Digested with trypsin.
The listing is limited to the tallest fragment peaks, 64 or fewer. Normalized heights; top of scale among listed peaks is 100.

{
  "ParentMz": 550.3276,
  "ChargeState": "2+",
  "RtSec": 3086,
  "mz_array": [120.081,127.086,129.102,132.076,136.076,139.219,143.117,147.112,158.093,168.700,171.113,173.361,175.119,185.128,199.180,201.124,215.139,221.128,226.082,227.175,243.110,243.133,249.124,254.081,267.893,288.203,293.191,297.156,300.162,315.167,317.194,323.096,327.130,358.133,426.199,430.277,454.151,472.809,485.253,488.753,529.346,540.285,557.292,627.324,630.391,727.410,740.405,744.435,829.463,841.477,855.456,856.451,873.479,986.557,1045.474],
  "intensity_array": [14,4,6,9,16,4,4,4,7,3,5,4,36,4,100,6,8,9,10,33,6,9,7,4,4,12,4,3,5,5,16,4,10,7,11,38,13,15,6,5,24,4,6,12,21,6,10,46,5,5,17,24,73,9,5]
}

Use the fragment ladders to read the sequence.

For the precursor at m/z 550.3276 in charge state 2+, the neutral mass is 1098.641 Da.

From a start of water plus a proton (19.018), the y ions read from the C-terminal end:
y1 175.119: +156.101 = R
y3 317.194: +142.075 = maybe A + A
y4 430.277: +113.083 = L/I
y5 529.346: +99.069 = V
y6 630.391: +101.045 = T
y7 744.435: +114.044 = N
y8 873.479: +129.044 = E
y9 986.557: +113.078 = L/I
Beyond the last y ion, up to the whole peptide (MH+): 113.09 = L/I

Sequence with mass gaps: LLENTVL(142.075 Da)R. I and L are not distinguished.

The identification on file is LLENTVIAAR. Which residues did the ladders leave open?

AA accounts for the 142.075 gap (calc. 142.074).
Its calculated mass is 1098.640 Da, and the precursor gives 1098.641.

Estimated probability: 99%
Explained peaks: y1-NH3 at 158.093 | y1 at 175.119 | internal IA at 185.128 | a2 at 199.180 | internal TV at 201.124 | internal LE-CO at 215.139 | b2 at 227.175 | internal LE at 243.133 | internal NTV-H2O at 297.156 | internal NTV at 315.167 | y3 at 317.194 | y4 at 430.277 | y5 at 529.346 | y6 at 630.391 | y7-NH3 at 727.410 | y7 at 744.435 | y8-NH3 at 856.451 | y8 at 873.479 | y9 at 986.557
Apparently also in the isolation window: NQDIAAFYR/2 at m/z 549.27, with b2 at 243.110 | b3 at 358.133 | y3 at 485.253 | y5 at 627.324 | y6 at 740.405